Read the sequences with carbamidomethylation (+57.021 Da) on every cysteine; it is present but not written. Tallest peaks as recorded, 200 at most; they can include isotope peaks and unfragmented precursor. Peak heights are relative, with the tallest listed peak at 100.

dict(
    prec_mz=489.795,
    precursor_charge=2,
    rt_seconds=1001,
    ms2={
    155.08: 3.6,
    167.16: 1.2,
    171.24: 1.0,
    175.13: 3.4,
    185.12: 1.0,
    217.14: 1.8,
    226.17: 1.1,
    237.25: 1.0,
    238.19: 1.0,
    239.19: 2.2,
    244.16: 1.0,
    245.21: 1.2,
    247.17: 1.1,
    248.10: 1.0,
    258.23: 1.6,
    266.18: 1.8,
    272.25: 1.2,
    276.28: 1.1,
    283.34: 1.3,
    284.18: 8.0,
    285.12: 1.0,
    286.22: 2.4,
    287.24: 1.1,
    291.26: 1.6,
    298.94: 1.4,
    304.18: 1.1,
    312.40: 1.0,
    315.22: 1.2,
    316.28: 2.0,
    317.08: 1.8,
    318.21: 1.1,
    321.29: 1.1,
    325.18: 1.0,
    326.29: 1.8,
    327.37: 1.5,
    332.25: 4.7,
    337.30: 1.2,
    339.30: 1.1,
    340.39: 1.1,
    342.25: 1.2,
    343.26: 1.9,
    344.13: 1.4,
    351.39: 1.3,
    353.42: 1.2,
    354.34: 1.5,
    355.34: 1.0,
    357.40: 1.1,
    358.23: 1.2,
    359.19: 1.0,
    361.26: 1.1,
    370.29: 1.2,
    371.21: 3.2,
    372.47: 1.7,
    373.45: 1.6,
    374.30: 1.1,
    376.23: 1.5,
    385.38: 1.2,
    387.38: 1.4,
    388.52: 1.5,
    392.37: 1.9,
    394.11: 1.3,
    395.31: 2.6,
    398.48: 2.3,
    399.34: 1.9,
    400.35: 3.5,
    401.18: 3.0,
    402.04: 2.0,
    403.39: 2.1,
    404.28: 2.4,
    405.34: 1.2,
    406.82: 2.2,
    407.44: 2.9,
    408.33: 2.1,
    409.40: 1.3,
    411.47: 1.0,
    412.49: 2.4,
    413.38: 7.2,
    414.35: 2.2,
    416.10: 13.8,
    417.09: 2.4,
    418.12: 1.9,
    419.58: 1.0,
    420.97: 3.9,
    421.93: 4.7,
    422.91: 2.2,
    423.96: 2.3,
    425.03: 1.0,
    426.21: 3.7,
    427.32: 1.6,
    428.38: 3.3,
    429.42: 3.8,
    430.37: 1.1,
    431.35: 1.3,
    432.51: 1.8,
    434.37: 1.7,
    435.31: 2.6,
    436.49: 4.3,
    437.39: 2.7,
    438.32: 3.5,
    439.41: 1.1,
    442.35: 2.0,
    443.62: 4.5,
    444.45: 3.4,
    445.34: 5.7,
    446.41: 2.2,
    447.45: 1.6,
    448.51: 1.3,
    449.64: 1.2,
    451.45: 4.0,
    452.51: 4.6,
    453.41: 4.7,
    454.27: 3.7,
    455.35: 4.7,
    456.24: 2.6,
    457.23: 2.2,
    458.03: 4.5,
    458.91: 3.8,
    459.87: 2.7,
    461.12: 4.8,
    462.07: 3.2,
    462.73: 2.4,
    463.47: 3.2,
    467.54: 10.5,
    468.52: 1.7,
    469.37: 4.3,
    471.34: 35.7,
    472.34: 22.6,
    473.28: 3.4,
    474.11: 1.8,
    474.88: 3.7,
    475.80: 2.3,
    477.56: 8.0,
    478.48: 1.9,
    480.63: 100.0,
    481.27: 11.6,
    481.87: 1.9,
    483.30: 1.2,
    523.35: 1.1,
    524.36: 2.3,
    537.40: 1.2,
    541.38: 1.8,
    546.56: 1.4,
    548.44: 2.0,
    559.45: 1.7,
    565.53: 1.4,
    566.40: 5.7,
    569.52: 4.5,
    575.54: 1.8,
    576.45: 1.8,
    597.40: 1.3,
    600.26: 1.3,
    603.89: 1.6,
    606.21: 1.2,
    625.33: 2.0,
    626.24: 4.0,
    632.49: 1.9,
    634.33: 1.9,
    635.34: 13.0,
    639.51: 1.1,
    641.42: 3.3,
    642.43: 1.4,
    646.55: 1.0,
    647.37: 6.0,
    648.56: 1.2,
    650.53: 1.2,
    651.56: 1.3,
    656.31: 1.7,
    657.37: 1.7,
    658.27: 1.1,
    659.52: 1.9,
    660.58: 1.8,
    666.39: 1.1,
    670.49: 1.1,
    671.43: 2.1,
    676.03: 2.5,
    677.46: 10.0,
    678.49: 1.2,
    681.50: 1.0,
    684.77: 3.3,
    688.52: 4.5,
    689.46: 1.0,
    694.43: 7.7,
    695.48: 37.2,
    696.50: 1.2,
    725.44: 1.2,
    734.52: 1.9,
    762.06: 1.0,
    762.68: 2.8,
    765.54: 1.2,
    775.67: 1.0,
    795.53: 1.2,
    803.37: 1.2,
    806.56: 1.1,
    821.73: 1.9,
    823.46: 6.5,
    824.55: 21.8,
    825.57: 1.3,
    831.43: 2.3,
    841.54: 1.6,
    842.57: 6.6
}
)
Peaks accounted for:
m/z 438.32: y3 +FK[Label:13C(6)15N(2)]K[Label:13C(6)15N(2)]
m/z 566.40: y4 +Q
m/z 695.48: y5 +E
m/z 284.18: b2 +FK[Label:13C(6)15N(2)]
m/z 413.38: b3 +E
m/z 824.55: b6 +QFK[Label:13C(6)15N(2)]
m/z 677.46: y5-H2O
m/z 395.31: b3-H2O
m/z 524.36: b4-NH3
m/z 671.43: b5-NH3
m/z 480.63: precursor-H2O²⁺
m/z 414.35: b3+i
m/z 439.41: y3+i
m/z 678.49: y5-H2O+i
m/z 696.50: y5+i
m/z 825.57: b6+i
Plausible peptides:
- FK[Label:13C(6)15N(2)]EQFK[Label:13C(6)15N(2)]K[Label:13C(6)15N(2)] | 99%
Cleavages seen: 4 of 6 | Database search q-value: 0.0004 | From protein: DUF4393 domain-containing protein (NWMN_0274, A0A0H3KFS4) | Order taken from the database: F1-K2, F5-K6

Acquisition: The sample material stems from Staphylococcus aureus subsp. aureus str. Newman. The proteins were cleaved with trypsin. The peptide ions were fragmented by CID. Expect fragment mass errors of up to 0.5 m/z.